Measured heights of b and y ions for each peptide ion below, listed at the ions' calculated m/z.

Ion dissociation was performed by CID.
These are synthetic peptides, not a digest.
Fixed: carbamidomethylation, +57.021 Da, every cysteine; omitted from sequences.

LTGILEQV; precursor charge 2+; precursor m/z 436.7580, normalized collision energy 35
{215.139, 23} = b2, {246.145, 26} = y2
{375.187, 100} = y3, {498.329, 4} = b5
{627.371, 2} = b6, {658.377, 72} = y6
{755.430, 15} = b7

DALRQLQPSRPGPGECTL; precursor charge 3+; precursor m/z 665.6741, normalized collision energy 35
{233.150, 4} = y2, {292.661, 6} = b5^2+
{349.203, 5} = b6^2+, {393.180, 8} = y3
{413.233, 39} = b7^2+, {456.257, 3} = b4
{461.759, 2} = b8^2+, {493.740, 10} = y9^2+
{505.275, 5} = b9^2+, {522.223, 1} = y4
{537.256, 6} = y10^2+, {579.244, 2} = y5
{583.325, 69} = b10^2+, {584.315, 11} = b5
{585.782, 100} = y11^2+, {631.852, 3} = b11^2+
{649.812, 17} = y12^2+, {660.363, 1} = b12^2+
{676.297, 4} = y6, {697.399, 12} = b6
{706.354, 1} = y13^2+, {708.889, 1} = b13^2+
{733.319, 1} = y7, {737.400, 4} = b14^2+
{770.383, 4} = y14^2+, {801.921, 48} = b15^2+
{825.458, 43} = b7, {830.371, 28} = y8
{848.433, 6} = y15^2+, {881.936, 44} = b16^2+
{904.975, 6} = y16^2+, {922.510, 1} = b8
{932.460, 39} = b17^2+, {940.494, 2} = y17^2+
{986.472, 6} = y9, {1073.504, 2} = y10
{1170.557, 26} = y11

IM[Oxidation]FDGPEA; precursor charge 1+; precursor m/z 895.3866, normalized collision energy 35
{261.127, 3} = b2, {316.150, 7} = y3
{373.172, 17} = y4, {408.195, 11} = b3
{488.199, 14} = y5, {523.222, 42} = b4
{580.244, 23} = b5, {635.267, 100} = y6
{677.296, 5} = b6, {782.303, 7} = y7
{806.339, 77} = b7

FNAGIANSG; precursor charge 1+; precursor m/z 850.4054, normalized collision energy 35
{277.114, 1} = y3, {333.156, 4} = b3
{348.151, 4} = y4, {390.177, 4} = b4
{461.235, 16} = y5, {503.261, 78} = b5
{518.257, 29} = y6, {574.298, 65} = b6
{589.294, 88} = y7, {688.341, 88} = b7
{703.337, 12} = y8, {775.373, 100} = b8

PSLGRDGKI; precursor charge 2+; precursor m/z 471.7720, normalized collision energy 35
{185.092, 7} = b2, {298.176, 2} = b3
{313.666, 2} = b6^2+, {317.218, 16} = y3
{379.730, 3} = y7^2+, {406.225, 100} = b8^2+
{423.246, 14} = y8^2+, {432.245, 3} = y4
{511.299, 2} = b5, {588.346, 1} = y5
{626.326, 30} = b6, {645.368, 18} = y6
{683.347, 3} = b7, {758.452, 18} = y7
{811.442, 3} = b8, {845.484, 11} = y8

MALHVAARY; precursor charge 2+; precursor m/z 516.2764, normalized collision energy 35
{182.081, 13} = y1, {203.085, 11} = b2
{227.118, 3} = b4^2+, {312.170, 1} = b6^2+
{316.169, 9} = b3, {338.182, 7} = y2
{358.696, 96} = y6^2+, {409.219, 17} = y3
{415.238, 57} = y7^2+, {425.739, 100} = b8^2+
{450.756, 20} = y8^2+, {453.228, 31} = b4
{480.257, 84} = y4, {552.296, 38} = b5
{579.325, 87} = y5, {623.333, 10} = b6
{694.370, 5} = b7, {716.384, 43} = y6
{829.468, 10} = y7, {850.472, 10} = b8
{900.505, 4} = y8

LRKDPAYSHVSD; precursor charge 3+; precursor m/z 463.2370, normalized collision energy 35
{134.045, 1} = y1, {221.077, 20} = y2
{257.161, 18} = b4^2+, {270.192, 2} = b2
{305.687, 3} = b5^2+, {320.145, 4} = y3
{341.206, 19} = b6^2+, {354.153, 1} = y6^2+
{389.672, 12} = y7^2+, {398.287, 3} = b3
{422.737, 7} = b7^2+, {438.198, 18} = y8^2+
{457.204, 36} = y4, {513.314, 14} = b4
{534.783, 40} = b9^2+, {544.236, 4} = y5
{584.317, 100} = b10^2+, {610.367, 2} = b5
{627.833, 8} = b11^2+, {707.299, 10} = y6
{875.389, 4} = y8

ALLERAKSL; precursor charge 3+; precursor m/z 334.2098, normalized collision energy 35
{185.128, 23} = b2, {352.208, 9} = y6^2+
{408.751, 100} = y7^2+, {465.293, 22} = y8^2+

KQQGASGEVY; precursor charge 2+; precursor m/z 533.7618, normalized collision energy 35
{182.081, 41} = y1, {257.161, 3} = b2
{281.150, 42} = y2, {385.219, 12} = b3
{393.691, 8} = b8^2+, {410.192, 1} = y3
{442.241, 3} = b4, {443.225, 69} = b9^2+
{467.214, 7} = y4, {513.278, 28} = b5
{554.246, 16} = y5, {600.310, 13} = b6
{625.283, 2} = y6, {657.331, 3} = b7
{682.304, 9} = y7, {786.374, 79} = b8
{810.363, 8} = y8, {885.442, 100} = b9

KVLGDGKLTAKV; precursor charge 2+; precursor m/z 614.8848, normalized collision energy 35
{317.218, 14} = y3, {444.761, 100} = y9^2+
{550.837, 9} = y11^2+, {556.345, 36} = b11^2+
{983.588, 5} = b10, {1001.599, 9} = y10

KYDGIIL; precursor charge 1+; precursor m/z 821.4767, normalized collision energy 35
{292.166, 3} = b2, {407.193, 25} = b3
{464.214, 3} = b4, {577.298, 72} = b5
{690.382, 100} = b6, {693.382, 6} = y6

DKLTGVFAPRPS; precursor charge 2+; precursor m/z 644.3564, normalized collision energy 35
{203.103, 2} = y2, {244.129, 11} = b2
{337.685, 1} = y6^2+, {357.213, 23} = b3
{359.204, 4} = y3, {381.213, 2} = b7^2+
{387.219, 2} = y7^2+, {416.732, 2} = b8^2+
{456.257, 54} = y4, {458.261, 24} = b4
{465.258, 2} = b9^2+, {466.253, 3} = y9^2+
{515.282, 20} = b5, {522.795, 4} = y10^2+
{527.294, 45} = y5, {543.309, 11} = b10^2+
{586.843, 53} = y11^2+, {591.835, 16} = b11^2+
{614.351, 48} = b6, {674.362, 99} = y6
{761.419, 27} = b7, {773.430, 26} = y7
{830.452, 80} = y8, {832.456, 44} = b8
{929.509, 2} = b9, {931.500, 100} = y9
{1044.584, 47} = y10, {1085.610, 5} = b10

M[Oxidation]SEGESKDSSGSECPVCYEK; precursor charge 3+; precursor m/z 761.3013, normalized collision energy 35
{235.075, 4} = b2, {276.155, 4} = y2
{300.128, 5} = y4^2+, {364.117, 10} = b3
{398.189, 15} = y6^2+, {421.139, 3} = b4
{439.219, 12} = y3, {440.671, 5} = b8^2+
{478.204, 17} = y7^2+, {484.187, 2} = b9^2+
{527.703, 4} = b10^2+, {542.726, 4} = y8^2+
{550.181, 9} = b5, {556.214, 3} = b11^2+
{586.242, 8} = y9^2+, {599.249, 24} = y4
{614.752, 12} = y10^2+, {637.213, 5} = b6
{658.268, 8} = y11^2+, {664.251, 30} = b13^2+
{698.318, 9} = y5, {701.784, 12} = y12^2+
{744.267, 72} = b14^2+, {792.793, 1} = b15^2+
{795.371, 100} = y6, {823.345, 5} = y14^2+
{842.327, 14} = b16^2+, {866.861, 22} = y15^2+
{880.335, 6} = b8, {922.343, 16} = b17^2+
{955.401, 56} = y7, {959.893, 59} = y17^2+
{967.367, 3} = b9, {1003.874, 14} = b18^2+
{1024.415, 33} = y18^2+, {1054.399, 10} = b10
{1067.931, 7} = y19^2+, {1068.396, 23} = b19^2+
{1084.444, 13} = y8, {1111.421, 5} = b11
{1171.476, 4} = y9, {1198.453, 6} = b12
{1228.497, 4} = y10, {1315.529, 3} = y11
{1327.495, 8} = b13, {1487.526, 4} = b14

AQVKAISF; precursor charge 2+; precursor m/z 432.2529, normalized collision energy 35
{166.086, 57} = y1, {200.103, 52} = b2
{253.118, 61} = y2, {299.171, 22} = b3
{349.713, 39} = b7^2+, {366.202, 6} = y3
{396.734, 13} = y7^2+, {427.266, 4} = b4
{498.303, 3} = b5, {565.334, 44} = y5
{611.388, 63} = b6, {664.403, 100} = y6
{698.420, 63} = b7